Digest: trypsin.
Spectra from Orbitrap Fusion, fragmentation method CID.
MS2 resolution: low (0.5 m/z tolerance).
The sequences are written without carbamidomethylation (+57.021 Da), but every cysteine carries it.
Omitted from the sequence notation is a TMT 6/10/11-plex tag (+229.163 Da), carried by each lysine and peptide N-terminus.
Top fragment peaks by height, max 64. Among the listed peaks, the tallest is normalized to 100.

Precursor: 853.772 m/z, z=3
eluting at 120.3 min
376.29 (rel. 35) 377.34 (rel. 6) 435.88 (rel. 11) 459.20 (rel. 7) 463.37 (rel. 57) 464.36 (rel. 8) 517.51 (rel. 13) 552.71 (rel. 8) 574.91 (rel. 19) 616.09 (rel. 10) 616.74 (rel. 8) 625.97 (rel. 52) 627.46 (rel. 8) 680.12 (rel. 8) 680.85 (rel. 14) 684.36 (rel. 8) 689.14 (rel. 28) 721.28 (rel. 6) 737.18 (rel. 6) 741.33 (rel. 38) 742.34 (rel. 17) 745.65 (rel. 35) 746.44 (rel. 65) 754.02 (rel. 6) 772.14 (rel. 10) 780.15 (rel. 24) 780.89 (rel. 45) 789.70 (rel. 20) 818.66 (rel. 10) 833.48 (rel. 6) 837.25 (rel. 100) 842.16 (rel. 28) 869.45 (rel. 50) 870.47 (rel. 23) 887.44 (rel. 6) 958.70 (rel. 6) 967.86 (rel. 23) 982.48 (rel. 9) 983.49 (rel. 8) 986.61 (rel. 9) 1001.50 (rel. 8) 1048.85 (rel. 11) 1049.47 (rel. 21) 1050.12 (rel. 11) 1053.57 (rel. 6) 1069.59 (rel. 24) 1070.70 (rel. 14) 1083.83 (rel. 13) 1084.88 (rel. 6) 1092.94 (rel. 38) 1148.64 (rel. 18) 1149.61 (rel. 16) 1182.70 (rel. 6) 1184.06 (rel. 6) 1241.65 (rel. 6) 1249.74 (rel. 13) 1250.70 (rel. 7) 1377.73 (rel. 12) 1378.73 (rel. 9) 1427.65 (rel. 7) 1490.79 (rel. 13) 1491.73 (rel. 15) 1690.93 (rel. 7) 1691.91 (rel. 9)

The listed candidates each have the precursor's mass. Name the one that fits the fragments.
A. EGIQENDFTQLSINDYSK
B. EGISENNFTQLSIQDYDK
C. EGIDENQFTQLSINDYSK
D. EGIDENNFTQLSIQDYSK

Choice D (EGIDENNFTQLSIQDYSK). The b and y ions that match come to 5 for A, 3 for B, 7 for C and 18 for D.

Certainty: firm, 99%
Peak labels: y12^2 = 837.25 | y2 = 463.37 | y5 = 869.45 | b17^2 = 1092.94 | y4 = 741.33 | b11^2 = 745.65 | y1 = 376.29 | y11^2 = 780.15 | y7 = 1069.59 | b15^2 = 967.86 | b16^2 = 1049.47 | b12^2 = 789.70 | b8^2 = 574.91 | b8 = 1148.64 | y4 13C = 742.34 | b8 13C = 1149.61 | b11 13C = 1491.73 | y7 13C = 1070.70 | b11 = 1490.79 | b9 = 1249.74 | b10 = 1377.73 | y6 = 982.48 | b10 13C = 1378.73 | b13 13C = 1691.91 | y2 13C = 464.36 | b7 = 1001.50 | b13 = 1690.93 | b9 13C = 1250.70 | y1 13C = 377.34 | b6 = 887.44 | y8 = 1182.70